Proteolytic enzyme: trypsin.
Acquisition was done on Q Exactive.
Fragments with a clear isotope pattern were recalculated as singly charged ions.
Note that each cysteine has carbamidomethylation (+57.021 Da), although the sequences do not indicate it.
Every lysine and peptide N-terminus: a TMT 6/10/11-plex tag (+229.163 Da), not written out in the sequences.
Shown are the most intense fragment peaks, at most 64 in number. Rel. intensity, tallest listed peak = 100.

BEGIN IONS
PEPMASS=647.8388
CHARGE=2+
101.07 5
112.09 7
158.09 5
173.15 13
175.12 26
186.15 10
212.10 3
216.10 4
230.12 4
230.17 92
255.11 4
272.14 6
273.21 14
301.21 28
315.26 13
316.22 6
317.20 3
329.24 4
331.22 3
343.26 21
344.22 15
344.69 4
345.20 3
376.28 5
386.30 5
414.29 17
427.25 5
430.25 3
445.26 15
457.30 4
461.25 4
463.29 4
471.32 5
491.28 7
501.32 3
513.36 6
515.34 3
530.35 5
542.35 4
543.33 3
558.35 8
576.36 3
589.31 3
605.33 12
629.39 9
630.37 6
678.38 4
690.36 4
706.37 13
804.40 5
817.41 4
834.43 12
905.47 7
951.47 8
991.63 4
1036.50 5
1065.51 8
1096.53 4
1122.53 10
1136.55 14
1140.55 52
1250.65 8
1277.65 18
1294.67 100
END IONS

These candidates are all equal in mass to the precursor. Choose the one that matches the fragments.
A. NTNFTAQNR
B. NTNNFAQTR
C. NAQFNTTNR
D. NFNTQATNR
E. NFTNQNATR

Answer: D
The b and y ions that match come to 6 for A, 4 for B, 4 for C, 12 for D and 9 for E.

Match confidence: 0.99
Labelled peaks: 101.07 (Imm-Q) | 112.09 (Imm-R-NH3) | 158.09 (y1-NH3) | 175.12 (y1) | 230.17 (tag ion) | 272.14 (y2-NH3) | 316.22 (a1) | 344.22 (b1) | 461.25 (y4) | 463.29 (a2) | 491.28 (b2) | 589.31 (y5) | 605.33 (b3) | 678.38 (a4) | 690.36 (y6) | 706.37 (b4) | 804.40 (y7) | 817.41 (b5-NH3) | 834.43 (b5) | 905.47 (b6) | 951.47 (y8) | 1294.67 (parent)